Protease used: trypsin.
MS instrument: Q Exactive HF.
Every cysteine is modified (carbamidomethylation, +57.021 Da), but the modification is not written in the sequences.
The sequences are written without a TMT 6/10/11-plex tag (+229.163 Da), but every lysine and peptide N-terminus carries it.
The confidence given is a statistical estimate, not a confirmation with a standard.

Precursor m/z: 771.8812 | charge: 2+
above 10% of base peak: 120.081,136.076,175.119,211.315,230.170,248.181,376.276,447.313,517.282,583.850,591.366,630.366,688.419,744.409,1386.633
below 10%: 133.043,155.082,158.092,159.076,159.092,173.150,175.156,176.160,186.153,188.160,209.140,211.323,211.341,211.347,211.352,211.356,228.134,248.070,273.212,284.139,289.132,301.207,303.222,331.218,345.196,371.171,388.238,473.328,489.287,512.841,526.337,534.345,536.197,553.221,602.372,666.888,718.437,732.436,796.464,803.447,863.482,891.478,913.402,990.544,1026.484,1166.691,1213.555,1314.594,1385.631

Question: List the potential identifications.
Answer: TGELNFVSCMR [confident]

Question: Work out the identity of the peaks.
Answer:
mz,ion
230.170,cleaved tag
175.119,y1
744.409,b5
120.081,immonium F
517.282,b3
630.366,b4
891.478,b6
489.287,a3
289.132,y2-NH3
158.092,y1-NH3
303.222,a1
863.482,a6
1026.484,y8
133.043,immonium C(cam)
388.238,b2
331.218,b1
990.544,b7
536.197,y4-NH3
602.372,a4
913.402,y7
553.221,y4

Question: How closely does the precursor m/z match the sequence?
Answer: The computed m/z is 771.8839; the error is therefore -3.5 ppm.

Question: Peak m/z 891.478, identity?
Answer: The ion b6 gives the peak at m/z 891.478; it corresponds to the first 6 residues (TGELNF), charge 1+.

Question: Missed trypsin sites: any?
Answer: None present.

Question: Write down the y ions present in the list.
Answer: y1, y4, y7 and y8.